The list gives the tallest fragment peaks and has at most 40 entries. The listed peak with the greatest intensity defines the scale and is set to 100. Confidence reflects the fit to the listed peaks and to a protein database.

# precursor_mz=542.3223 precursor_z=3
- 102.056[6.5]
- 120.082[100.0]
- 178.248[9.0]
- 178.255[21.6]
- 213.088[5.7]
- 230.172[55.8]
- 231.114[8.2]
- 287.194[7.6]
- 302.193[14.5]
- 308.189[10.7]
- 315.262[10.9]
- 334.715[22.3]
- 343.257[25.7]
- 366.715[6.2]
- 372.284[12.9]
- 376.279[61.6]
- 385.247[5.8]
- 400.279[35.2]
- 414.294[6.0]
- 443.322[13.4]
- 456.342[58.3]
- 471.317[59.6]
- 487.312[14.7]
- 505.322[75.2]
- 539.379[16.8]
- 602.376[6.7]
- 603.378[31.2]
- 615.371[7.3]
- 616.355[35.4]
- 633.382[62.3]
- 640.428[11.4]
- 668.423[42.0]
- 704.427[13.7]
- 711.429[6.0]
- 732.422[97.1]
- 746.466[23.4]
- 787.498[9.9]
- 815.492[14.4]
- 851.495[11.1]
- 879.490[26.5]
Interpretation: [TMT6plex]-LLM[Oxidation]EFLQEK[TMT6plex]
P(correct): 0.99
Competing matches: none
Formula: C69[13C]8H127N13[15N]2O20S
Error: +8.5 ppm
Matched intensity: 75%
Cleavages seen: 8 of 8
Protein: C_GCAxxG_C_C family protein (Dhaf_3781, B8FRN7)
Organism: Desulfitobacterium hafniense
Precursor neutral mass: 1623.945 Da
Fragment annotation:
376.279	y(1)
505.322	y(2)
633.382	y(3)
746.466	y(4)
343.257	b(1)
456.342	b(2)
603.378	b(3)
732.422	b(4)
879.490	b(5)
487.312	y(2)-18
615.371	y(3)-18
616.355	y(3)-17
308.189	y(3)-18^2+
539.379	b(3)-64
668.423	b(4)-64
815.492	b(5)-64
315.262	a(1)
704.427	a(4)
851.495	a(5)
102.056	immonium E
120.082	immonium F
230.172	whole tag

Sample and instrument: Sample origin: Desulfitobacterium hafniense DCB-2. Experimental condition: strain: DCB-2; material: cells; extract: OFF-Gel peptide fraction; fraction: 02. Protein digestion was performed with trypsin. The spectra come from Orbitrap Fusion Lumos, and fragmentation was by HCD.